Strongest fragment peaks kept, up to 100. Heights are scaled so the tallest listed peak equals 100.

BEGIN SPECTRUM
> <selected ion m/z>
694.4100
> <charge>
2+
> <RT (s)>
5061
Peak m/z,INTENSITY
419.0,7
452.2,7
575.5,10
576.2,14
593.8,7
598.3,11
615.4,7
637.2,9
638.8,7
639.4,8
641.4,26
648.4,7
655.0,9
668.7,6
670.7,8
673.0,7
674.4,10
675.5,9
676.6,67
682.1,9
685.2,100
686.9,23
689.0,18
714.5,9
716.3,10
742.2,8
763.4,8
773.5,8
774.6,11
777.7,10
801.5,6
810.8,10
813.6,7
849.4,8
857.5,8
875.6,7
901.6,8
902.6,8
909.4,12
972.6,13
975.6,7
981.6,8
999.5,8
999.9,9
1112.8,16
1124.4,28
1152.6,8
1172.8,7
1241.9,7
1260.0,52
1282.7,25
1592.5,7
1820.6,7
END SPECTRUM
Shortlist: {"KSTVAQVVSVLEK": 0.99}
Mods: none | Chemical formula: C61H110N16O20 | Calculated mass: 1386.8082 Da | Precursor mass error: -2.0 ppm | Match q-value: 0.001 | Species: Desulfonema magnum | Neutral mass: 1386.805 Da
Ions assigned:
mz,ion
575.5,y5
674.4,y6
773.5,y7
901.6,y8
972.6,y9
1172.8,y11
1260.0,y12
615.4,b6
714.5,b7
813.6,b8
999.9,b10
1112.8,b11
598.3,b6-NH3
981.6,b10-H2O
685.2,p-H2O(2+)

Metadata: This sample is of Desulfonema magnum str. Montpellier origin. The sample: material: cells; medium: propionate; extract: whole-cell lysate, in-solution tryptic digest (shotgun). Digestion of the proteins employed trypsin. Analysis was carried out on Bruker Daltonics amaZon series. Expect fragment mass errors of up to 0.5 m/z.